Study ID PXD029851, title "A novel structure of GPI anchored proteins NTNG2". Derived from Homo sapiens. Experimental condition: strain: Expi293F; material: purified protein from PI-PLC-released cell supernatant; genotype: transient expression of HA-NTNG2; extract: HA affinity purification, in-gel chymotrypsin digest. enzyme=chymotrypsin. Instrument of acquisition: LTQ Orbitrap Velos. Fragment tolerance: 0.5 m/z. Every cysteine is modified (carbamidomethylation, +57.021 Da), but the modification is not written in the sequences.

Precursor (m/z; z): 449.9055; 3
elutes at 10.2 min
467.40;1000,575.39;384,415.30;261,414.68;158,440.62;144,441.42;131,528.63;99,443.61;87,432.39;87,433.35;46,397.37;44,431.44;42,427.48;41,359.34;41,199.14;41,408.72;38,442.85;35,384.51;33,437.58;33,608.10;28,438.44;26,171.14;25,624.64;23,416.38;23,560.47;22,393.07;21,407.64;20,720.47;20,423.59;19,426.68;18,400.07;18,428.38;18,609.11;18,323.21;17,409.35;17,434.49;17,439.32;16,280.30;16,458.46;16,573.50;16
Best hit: VVTDPRADHQPL [secure, 99%]
PTMs: none
Formula: C58H94N18O19
Calculated mass: 1346.6943 Da
Precursor mass error: +0.3 ppm
Explained intensity: 56%
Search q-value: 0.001
Fragment annotation: a2 at 171.14, b2 at 199.14, b4 at 415.30, b4 isotope at 416.38, y8^2 at 467.40, b10^2 at 560.47, y10^2 at 575.39